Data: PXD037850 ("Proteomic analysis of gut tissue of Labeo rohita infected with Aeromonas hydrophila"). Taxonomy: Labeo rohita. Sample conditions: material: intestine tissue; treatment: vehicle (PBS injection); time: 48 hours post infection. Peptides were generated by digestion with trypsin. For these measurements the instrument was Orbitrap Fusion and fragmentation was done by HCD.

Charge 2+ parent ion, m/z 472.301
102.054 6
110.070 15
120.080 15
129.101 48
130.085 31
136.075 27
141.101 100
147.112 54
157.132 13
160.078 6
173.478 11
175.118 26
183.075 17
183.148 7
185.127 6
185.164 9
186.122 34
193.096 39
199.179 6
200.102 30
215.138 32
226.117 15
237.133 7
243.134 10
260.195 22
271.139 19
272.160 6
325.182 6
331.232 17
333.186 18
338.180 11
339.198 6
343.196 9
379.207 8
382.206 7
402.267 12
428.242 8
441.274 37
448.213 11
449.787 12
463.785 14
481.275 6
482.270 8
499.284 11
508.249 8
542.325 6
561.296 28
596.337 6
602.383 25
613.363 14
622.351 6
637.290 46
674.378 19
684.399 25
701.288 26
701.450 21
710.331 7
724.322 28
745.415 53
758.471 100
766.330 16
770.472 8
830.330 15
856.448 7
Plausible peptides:
1. [+57.0215]-KGVSLAALK (80%)
2. K[+57.0215]GVSLAALK (10%)
Precursor neutral mass: 942.587 Da
Assignments (top candidate): 129.101: y1-H2O, 130.085: y1-NH3, 147.112: y1, 186.122: b1, 226.117: b2-NH3, 260.195: y2, 272.160: int(SLA), 325.182: b3-NH3, 331.232: y3, 343.196: int(SLAA), 402.267: y4, 463.785: parent-NH3 2+, 542.325: b5, 596.337: b6-NH3, 602.383: y6, 613.363: b6, 684.399: b7, 701.450: y7, 758.471: y8